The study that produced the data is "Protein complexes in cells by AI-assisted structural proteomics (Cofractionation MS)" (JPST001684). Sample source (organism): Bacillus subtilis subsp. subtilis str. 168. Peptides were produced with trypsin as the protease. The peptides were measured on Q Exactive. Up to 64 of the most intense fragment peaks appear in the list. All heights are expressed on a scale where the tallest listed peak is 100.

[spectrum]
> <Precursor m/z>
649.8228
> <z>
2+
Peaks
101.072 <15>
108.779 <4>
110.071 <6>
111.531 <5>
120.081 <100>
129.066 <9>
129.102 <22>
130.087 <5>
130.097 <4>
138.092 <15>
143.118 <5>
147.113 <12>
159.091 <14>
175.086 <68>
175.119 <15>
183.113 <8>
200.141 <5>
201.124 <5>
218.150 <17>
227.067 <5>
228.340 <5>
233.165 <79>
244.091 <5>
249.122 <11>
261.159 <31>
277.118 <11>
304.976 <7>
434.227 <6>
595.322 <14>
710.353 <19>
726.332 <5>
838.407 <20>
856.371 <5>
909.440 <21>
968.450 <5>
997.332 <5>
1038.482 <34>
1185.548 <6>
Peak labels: y1 +R (175.119), y5 (595.322), y6 +D (710.353), y7 +Q (838.407), y8 +A (909.440), y9 +E (1038.482), y10 +F (1185.548), b2 +LF (261.159), a2 (233.165), internal QD (244.091), internal FE-CO (249.122), internal FE (277.118), Imm-Q (101.072), Imm-F (120.081)
Candidates:
- LFEAQDTTAFR (prob. 0.99)
Elemental formula: C58H87N15O19
Calculated mass: 1297.6303 Da
Error: +0.6 ppm
Intensity explained: 61%
Bond coverage: 7 of 10
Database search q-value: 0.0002
Organism: Bacillus subtilis
Order not shown by the fragments: T7-F10